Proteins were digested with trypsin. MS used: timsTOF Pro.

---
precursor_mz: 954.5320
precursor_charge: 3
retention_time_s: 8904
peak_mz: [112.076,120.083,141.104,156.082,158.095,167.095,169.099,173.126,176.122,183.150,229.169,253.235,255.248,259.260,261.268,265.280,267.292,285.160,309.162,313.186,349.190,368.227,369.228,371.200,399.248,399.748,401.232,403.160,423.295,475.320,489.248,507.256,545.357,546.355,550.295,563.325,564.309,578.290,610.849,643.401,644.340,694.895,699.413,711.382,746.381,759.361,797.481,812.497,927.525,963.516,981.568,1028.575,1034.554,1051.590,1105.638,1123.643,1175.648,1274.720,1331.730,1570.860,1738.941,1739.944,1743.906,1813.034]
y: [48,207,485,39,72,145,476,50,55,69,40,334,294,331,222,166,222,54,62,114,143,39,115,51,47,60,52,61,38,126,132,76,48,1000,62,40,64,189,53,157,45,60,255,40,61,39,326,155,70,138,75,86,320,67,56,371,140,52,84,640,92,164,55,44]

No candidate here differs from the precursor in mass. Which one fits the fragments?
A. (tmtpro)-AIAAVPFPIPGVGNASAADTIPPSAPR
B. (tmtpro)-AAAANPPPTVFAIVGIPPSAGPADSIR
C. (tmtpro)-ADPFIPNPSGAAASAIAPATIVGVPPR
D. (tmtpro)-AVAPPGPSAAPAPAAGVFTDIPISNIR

Candidate D, (tmtpro)-AVAPPGPSAAPAPAAGVFTDIPISNIR.

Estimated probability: 0.99
Peak annotations: imm(F) 120.08 | y1-NH3 158.10 | int(AP) 169.10 | b2 475.32 | int(PPGPSA) 507.26 | b3 546.36 | y6 699.41 | b6 797.48 | y7 812.50 | y8 927.53 | b8 981.57 | y9 1028.58 | b10-H2O 1105.64 | b10 1123.64 | y10 1175.65 | y11 1274.72 | y12 1331.73 | y15 1570.86 | y17 1738.94 | y17 isotope 1739.94